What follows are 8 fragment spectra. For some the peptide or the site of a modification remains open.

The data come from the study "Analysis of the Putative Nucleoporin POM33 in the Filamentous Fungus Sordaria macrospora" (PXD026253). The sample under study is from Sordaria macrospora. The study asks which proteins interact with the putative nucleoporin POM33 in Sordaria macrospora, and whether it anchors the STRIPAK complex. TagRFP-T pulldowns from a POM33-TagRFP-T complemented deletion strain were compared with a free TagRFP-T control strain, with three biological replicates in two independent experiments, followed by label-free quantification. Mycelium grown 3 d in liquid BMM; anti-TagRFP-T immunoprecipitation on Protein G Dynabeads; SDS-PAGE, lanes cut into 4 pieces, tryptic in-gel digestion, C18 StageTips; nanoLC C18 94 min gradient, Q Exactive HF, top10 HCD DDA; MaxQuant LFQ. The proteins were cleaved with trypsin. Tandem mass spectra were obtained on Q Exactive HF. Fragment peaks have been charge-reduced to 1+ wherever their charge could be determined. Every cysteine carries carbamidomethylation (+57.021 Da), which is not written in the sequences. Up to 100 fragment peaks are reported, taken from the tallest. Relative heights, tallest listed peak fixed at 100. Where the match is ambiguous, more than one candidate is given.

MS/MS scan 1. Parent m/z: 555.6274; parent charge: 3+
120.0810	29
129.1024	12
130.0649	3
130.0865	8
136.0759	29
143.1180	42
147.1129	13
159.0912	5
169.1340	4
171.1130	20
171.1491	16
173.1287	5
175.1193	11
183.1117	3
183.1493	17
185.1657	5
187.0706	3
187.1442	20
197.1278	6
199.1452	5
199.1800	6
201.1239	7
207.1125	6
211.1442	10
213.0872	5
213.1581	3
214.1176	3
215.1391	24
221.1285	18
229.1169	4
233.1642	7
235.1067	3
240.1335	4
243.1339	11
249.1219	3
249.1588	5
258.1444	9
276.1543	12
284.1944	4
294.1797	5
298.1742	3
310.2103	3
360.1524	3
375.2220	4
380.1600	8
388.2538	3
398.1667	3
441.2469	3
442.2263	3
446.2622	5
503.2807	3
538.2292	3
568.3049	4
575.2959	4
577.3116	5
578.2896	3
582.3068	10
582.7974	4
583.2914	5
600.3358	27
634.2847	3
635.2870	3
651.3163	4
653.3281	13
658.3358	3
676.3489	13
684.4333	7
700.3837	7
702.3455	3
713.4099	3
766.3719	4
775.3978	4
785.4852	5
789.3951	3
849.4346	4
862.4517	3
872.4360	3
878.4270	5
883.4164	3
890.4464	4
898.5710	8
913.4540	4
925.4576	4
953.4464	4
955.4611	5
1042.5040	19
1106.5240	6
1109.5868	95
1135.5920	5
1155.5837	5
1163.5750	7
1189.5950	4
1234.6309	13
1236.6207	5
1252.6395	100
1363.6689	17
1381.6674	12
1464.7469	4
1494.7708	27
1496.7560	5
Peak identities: no assignments
Assignment: unknown

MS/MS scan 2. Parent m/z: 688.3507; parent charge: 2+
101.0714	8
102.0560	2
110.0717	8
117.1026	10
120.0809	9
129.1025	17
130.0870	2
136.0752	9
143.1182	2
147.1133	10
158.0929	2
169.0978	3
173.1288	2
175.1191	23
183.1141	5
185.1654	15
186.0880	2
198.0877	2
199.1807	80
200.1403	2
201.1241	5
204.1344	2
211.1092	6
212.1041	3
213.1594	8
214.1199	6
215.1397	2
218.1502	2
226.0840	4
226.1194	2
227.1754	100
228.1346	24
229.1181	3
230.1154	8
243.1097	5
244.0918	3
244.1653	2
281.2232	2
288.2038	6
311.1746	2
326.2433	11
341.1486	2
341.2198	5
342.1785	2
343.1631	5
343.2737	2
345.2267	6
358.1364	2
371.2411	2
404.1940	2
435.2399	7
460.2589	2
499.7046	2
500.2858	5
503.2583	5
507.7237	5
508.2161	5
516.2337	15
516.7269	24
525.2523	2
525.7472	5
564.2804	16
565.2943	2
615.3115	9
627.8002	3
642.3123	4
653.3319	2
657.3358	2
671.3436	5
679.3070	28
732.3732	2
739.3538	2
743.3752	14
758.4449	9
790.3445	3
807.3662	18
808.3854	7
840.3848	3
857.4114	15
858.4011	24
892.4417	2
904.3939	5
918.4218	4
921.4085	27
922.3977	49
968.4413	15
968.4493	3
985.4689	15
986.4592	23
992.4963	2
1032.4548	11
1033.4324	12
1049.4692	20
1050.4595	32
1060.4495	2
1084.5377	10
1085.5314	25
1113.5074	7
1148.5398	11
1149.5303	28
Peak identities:
101.07	immonium Q
102.06	immonium E
158.09	y1-NH3
175.12	y1
185.17	int LV-CO
199.18	a2
200.14	int VQ-CO
213.16	int LV
227.18	b2
228.13	int VQ
244.09	int QN[Deamidated]
288.20	y2
326.24	b3
341.22	int LVQ
343.16	int VQN[Deamidated]
371.24	y3-CH4SO
404.19	y6^2+
435.24	y3
500.29	y4-CH4SO
516.73	y8-H2O^2+
564.28	y4
615.31	y5-CH4SO
679.31	y5
790.34	y6-NH3
807.37	y6
858.40	y7-CH4SO
904.39	y7-H2O
922.40	y7
986.46	y8-CH4SO
1032.45	y8-H2O
1033.43	y8-NH3
1050.46	y8
1085.53	y9-CH4SO
1149.53	y9
Assignment: LLVQN[Deamidated]QDEM[Oxidation]IR (likely, 75%) / LLVQ[Deamidated]NQDEM[Oxidation]IR (long shot, 15%)
The fragments leave the site open.

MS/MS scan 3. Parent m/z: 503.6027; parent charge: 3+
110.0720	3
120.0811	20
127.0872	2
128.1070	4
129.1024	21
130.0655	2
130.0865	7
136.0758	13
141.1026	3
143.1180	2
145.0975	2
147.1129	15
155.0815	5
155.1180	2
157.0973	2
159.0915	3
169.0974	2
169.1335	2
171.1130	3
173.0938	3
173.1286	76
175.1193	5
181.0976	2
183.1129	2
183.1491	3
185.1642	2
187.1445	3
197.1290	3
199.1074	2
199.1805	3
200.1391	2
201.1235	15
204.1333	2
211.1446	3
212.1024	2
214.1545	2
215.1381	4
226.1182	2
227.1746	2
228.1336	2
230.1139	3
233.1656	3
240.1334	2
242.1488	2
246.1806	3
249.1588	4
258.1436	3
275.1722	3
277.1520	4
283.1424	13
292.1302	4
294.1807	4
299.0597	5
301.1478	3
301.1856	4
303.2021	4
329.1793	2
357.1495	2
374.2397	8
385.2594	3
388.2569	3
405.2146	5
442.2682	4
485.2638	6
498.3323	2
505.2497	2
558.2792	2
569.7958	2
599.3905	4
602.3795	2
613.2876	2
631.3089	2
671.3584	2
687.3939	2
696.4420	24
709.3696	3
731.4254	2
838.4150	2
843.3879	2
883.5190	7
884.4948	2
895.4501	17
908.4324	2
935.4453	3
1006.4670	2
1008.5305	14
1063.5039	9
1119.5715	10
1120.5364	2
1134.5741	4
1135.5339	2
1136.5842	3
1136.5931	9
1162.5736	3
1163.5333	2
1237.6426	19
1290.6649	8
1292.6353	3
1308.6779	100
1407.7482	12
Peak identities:
129.10	y1-H2O
130.09	y1-NH3
143.12	int VA-CO
145.10	int AT-CO
147.11	y1
155.08	int AT-H2O
157.10	int GV
171.11	int VA
173.09	int AT
173.13	a2
183.11	b2-H2O
201.12	b2
212.10	int TQ-H2O
214.15	int QL-CO
228.13	int AGV
230.11	int TQ
242.15	int QL
246.18	y2
303.20	y3
374.24	y4
895.45	y9
1008.53	y10
1119.57	y11-NH3
1136.59	y11
1237.64	y12
1290.66	y13-H2O
1308.68	y13
1407.75	y14
Assignment: TVATQLGEALEAGVK, carrying a sodium ion in place of a proton (+21.982 Da) at an undetermined site (very likely, 90%)

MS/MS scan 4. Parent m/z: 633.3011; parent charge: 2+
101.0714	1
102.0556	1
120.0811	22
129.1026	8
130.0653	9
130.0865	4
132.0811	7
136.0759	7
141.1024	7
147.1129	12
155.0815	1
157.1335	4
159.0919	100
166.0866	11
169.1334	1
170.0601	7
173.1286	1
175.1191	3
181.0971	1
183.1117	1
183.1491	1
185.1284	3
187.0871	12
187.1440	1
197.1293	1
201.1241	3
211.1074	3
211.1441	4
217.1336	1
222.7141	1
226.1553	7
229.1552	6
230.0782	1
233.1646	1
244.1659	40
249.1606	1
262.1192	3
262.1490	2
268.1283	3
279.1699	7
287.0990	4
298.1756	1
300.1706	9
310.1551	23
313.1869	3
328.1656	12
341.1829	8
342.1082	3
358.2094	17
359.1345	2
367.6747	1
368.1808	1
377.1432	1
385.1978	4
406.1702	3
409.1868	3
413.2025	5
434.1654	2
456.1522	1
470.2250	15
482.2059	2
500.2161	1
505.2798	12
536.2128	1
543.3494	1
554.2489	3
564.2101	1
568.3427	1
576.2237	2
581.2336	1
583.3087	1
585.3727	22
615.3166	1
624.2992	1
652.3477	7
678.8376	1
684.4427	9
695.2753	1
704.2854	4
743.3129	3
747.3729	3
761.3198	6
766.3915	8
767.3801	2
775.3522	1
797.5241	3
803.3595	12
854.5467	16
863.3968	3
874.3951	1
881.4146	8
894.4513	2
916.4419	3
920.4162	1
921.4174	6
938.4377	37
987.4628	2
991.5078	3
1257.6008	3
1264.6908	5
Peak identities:
120.08	immonium F
129.10	y1-H2O
130.09	y1-NH3
147.11	y1
159.09	immonium W
226.16	y2-H2O
230.08	int DN
244.17	y2
262.12	int NF
287.10	int GDN
300.17	a2
310.16	b2-H2O
328.17	b2
341.18	y3-NH3
358.21	y3
359.13	int WGD
377.14	int DNF
409.19	int NFF
434.17	int GDNF
482.21	b4-H2O
500.22	b4
505.28	y4
554.25	y9-NH3^2+
624.30	parent-H2O^2+
652.35	y5
743.31	b6-H2O
761.32	b6
766.39	y6
863.40	y7-H2O
881.41	y7
920.42	y8-H2O
921.42	y8-NH3
938.44	y8
Assignment: [Formyl]-LWGDNFFNPK (likely, 80%)

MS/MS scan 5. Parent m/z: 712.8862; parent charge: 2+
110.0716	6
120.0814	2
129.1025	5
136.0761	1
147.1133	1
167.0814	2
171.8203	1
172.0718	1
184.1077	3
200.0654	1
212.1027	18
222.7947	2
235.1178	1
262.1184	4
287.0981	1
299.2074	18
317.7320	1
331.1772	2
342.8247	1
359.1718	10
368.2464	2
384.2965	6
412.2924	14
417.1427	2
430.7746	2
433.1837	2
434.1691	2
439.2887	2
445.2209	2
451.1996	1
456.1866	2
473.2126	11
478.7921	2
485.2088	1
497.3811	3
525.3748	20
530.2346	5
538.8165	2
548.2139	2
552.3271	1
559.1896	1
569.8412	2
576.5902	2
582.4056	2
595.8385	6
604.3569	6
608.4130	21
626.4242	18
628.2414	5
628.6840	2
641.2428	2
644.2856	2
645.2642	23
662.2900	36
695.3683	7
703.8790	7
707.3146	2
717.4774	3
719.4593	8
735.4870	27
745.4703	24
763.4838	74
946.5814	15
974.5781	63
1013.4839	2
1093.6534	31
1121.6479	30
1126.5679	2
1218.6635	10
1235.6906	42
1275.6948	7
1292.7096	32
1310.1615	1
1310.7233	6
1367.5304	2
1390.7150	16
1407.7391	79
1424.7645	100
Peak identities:
120.08	immonium F
299.21	b3
384.30	a4
412.29	b4
497.38	a5
525.37	b5
608.41	b6-H2O
626.42	b6
703.88	parent-H2O^2+
1013.48	y10
1126.57	y11
1275.69	b13
1424.76	parent
Assignment: KGLILTMGSFAGVM (likely, 65%)

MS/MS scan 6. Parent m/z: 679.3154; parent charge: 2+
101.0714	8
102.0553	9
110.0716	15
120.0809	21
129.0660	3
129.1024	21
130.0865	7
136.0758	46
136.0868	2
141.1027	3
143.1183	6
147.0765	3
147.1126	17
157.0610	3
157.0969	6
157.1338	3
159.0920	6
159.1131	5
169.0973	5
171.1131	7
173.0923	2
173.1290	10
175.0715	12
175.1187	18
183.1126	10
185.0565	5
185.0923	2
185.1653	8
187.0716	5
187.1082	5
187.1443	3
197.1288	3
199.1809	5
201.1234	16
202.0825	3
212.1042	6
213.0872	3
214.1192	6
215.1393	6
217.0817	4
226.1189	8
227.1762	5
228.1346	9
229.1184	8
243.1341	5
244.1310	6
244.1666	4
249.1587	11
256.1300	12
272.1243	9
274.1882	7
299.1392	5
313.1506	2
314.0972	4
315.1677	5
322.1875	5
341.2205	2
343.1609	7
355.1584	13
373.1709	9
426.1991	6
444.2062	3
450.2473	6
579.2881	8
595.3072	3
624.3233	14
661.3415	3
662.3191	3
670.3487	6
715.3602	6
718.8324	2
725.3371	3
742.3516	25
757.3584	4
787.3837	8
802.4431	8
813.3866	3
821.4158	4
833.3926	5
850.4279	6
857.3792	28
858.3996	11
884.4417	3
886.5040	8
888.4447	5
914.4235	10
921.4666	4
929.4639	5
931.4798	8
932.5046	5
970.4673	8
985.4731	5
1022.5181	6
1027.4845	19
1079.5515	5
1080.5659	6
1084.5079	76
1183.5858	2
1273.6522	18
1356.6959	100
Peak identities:
102.06	immonium E
120.08	immonium F
129.10	y1-H2O
130.09	y1-NH3
147.11	y1
226.12	b3-H2O
244.13	b3
355.16	b4-H2O
373.17	b4
426.20	b5-H2O
444.21	b5
595.31	y5
742.35	y6
813.39	y7
850.43	y8-CH4SO
914.42	y8
921.47	y9-CH4SO
985.47	y9
Assignment: GSVT[Formyl]ATAM[Oxidation]TEAFK (long shot, 30%) / [Formyl]-GSVTATAM[Oxidation]TEAFK (long shot, 5%)
The fragments leave the site open.

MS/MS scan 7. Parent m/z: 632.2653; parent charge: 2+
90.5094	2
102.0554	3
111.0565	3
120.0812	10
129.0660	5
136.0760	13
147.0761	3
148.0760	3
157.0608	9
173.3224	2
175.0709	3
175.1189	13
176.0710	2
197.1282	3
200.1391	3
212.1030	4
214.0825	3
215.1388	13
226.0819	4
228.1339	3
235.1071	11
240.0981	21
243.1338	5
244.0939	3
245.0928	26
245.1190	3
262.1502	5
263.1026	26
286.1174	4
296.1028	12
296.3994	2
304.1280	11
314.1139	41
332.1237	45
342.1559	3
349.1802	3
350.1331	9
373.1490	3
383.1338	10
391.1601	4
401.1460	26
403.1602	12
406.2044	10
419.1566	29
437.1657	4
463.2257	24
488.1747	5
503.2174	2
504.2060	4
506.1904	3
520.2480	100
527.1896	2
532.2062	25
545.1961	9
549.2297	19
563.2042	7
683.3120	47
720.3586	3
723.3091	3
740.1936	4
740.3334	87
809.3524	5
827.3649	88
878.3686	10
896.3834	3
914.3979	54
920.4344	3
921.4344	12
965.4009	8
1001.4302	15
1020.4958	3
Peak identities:
120.08	immonium F
136.08	immonium Y
147.08	int SS-CO
148.08	a1
157.06	int SS-H2O
175.07	int SS
175.12	y1
176.07	b1
235.11	a2
245.09	b2-H2O
262.15	y2
263.10	b2
332.12	b3-H2O
342.16	y7^2+
349.18	y3
350.13	b3
406.20	y4
419.16	b4-H2O
437.17	b4
463.23	y5
503.22	y6-NH3
506.19	b5-H2O
520.25	y6
563.20	b6-H2O
683.31	y7
723.31	y8-NH3
740.33	y8
809.35	y9-H2O
827.36	y9
896.38	y10-H2O
914.40	y10
1001.43	y11
Assignment: [Formyl]-FSSSSGYGGGSSR (very likely, 85%)

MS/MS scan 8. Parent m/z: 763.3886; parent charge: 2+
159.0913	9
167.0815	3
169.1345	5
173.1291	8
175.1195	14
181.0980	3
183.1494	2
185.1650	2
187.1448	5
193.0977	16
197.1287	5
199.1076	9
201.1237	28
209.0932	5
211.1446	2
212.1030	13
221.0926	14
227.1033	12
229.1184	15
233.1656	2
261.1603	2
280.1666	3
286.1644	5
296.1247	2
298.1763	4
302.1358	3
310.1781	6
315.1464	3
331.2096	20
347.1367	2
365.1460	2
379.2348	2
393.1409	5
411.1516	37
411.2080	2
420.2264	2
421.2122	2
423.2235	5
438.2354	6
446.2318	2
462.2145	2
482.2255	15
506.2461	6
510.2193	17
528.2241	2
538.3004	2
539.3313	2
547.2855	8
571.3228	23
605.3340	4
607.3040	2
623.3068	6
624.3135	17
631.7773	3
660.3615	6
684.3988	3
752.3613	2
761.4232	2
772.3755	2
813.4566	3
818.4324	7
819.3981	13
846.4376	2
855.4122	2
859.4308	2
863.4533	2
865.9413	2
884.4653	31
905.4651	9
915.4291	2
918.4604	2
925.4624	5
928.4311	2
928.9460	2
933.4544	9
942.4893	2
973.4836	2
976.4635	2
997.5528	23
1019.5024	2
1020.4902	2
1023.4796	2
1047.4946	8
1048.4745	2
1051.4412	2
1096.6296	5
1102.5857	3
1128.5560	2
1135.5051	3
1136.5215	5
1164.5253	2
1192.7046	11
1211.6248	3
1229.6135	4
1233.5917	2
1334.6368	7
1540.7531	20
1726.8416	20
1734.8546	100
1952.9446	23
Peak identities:
159.09	immonium W
199.11	a2
209.09	b2-H2O
227.10	b2
296.12	b3-H2O
302.14	int SDV
310.18	y2
411.15	b4-H2O
420.23	y3-H2O
421.21	y3-NH3
438.24	y3
462.21	int FWQ
510.22	b5-H2O
528.22	b5
623.31	b6-H2O
624.31	y4
884.47	y6
997.55	y7
1096.63	y8
1211.62	y9
Assignment: EPSDVILFWQYK selected as M+1 (near certain, 99%)